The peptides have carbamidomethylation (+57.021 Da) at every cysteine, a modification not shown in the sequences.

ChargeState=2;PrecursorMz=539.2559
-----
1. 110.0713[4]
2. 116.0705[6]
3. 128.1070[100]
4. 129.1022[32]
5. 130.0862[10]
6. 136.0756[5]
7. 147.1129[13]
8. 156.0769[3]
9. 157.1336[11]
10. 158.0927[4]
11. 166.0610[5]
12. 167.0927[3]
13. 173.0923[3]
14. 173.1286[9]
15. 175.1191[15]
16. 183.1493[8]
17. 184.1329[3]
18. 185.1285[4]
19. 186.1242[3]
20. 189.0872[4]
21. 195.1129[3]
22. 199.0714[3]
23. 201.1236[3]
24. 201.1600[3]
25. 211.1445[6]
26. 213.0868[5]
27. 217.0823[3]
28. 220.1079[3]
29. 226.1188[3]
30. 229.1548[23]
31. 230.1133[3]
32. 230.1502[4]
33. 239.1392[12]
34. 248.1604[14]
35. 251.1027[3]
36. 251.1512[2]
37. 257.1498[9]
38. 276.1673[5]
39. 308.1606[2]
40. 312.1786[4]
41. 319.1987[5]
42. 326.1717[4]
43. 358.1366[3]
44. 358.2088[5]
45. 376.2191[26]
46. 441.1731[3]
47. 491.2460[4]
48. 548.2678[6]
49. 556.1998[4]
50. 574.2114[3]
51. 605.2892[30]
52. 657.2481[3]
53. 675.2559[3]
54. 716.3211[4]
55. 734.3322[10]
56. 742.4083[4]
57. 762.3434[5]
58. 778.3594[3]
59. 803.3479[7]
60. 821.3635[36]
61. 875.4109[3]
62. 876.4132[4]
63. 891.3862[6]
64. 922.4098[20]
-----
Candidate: (ac)-ITSEGGDGATK (confidence 99%)
Chemical formula: C43H72N12O20; Monoisotopic mass: 1076.4986 Da; Explained intensity: 70%; Bond coverage: 10 of 10; Protein: Neurofilament medium polypeptide (NEFM, P07197); Residues: 861-871; Neutral mass: 1076.497 Da
Identified fragments:
147.1129: y1 +K
248.1604: y2 +T
319.1987: y3 +A
376.2191: y4 +G
491.2460: y5 +D
548.2678: y6 +G
605.2892: y7 +G
734.3322: y8 +E
821.3635: y9 +S
922.4098: y10 +T
257.1498: b2 +(ac)-IT
129.1022: y1-H2O
130.0862: y1-NH3
230.1502: y2-H2O
358.2088: y4-H2O
716.3211: y8-H2O
803.3479: y9-H2O
239.1392: b2-H2O
326.1717: b3-H2O
128.1070: a1
229.1548: a2
173.0923: AT internal
189.0872: TS internal
199.0714: SE-H2O internal
217.0823: SE internal
230.1133: GAT internal

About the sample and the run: The sample was taken from Homo sapiens. Sample conditions: clinical group: histologically normal; time: adult; material: frontal cortex; extract: SDS-PAGE gel protein fractionation; method: gel fractionation, LTQ Orbitrap Elite; fraction: 05. Cleaved with trypsin. The technique used to fragment the peptides was HCD.